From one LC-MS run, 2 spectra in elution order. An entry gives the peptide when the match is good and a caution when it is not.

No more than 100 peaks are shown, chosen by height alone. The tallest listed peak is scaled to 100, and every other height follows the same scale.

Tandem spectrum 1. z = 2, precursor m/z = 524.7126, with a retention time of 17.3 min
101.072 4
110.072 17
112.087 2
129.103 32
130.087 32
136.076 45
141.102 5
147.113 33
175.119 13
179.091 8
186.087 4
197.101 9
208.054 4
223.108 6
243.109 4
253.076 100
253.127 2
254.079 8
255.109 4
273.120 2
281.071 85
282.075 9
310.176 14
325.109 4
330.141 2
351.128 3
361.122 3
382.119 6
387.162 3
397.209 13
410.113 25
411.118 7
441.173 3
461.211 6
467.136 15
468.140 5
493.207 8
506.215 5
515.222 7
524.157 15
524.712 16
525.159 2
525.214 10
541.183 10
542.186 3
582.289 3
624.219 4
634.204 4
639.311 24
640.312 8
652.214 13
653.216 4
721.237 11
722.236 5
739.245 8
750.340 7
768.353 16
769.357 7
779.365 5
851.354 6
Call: C[Pyro-carbamidomethyl]HEGGQSYK
Assignment confidence: 75%
Fragment annotation:
immonium Q	101.072
immonium H	110.072
y1-H2O	129.103
y1-NH3	130.087
immonium Y	136.076
y1	147.113
int. GQ	186.087
int. GGQ	243.109
a2	253.076
a2 iso1	254.079
int. GQS-H2O	255.109
int. GQS	273.120
b2	281.071
b2 iso1	282.075
y2	310.176
int. GGQS	330.141
b7-H2O^2	361.122
a3	382.119
y3	397.209
b3	410.113
b3 iso1	411.118
b4	467.136
b4 iso1	468.140
prec^2	524.712
prec^2 iso1	525.214
y5	582.289
a6	624.219
b6-H2O	634.204
y6	639.311
y6 iso1	640.312
b6	652.214
b6 iso1	653.216
b7-H2O	721.237
b7-H2O iso1	722.236
b7	739.245
y7-H2O	750.340
y7	768.353
y7 iso1	769.357

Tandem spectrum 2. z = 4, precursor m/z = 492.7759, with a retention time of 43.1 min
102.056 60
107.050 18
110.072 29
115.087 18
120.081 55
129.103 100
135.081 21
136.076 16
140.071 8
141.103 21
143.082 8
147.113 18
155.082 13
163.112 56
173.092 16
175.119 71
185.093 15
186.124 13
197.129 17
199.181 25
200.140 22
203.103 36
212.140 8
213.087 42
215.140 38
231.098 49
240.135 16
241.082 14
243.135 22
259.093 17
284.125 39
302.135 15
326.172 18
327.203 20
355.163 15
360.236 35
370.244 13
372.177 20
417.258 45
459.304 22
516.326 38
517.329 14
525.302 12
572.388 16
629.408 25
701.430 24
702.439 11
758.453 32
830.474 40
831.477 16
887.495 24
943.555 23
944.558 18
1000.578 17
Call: AKLPDAAATELEELVGK[Carbamidomethyl]R
Assignment confidence: 45%
Could also be: [Carbamidomethyl]-AKLPDAAATELEELVGKR [20%]
The fragments leave the site open.
Fragment annotation (best match):
immonium E	102.056
y1	175.119
b4-NH3^2	197.129
b2	200.140
int. PDA	284.125
int. ATE	302.135
int. LPD	326.172
int. PDAA	355.163
y2	360.236
int. ELE	372.177
y3	417.258
y4	516.326
y4 iso1	517.329
b5	525.302
y5	629.408
y6	758.453
y7	887.495
y8	1000.578

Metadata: Organism of origin: Equus caballus. The digesting enzyme was trypsin. Note that the instrument was Q Exactive.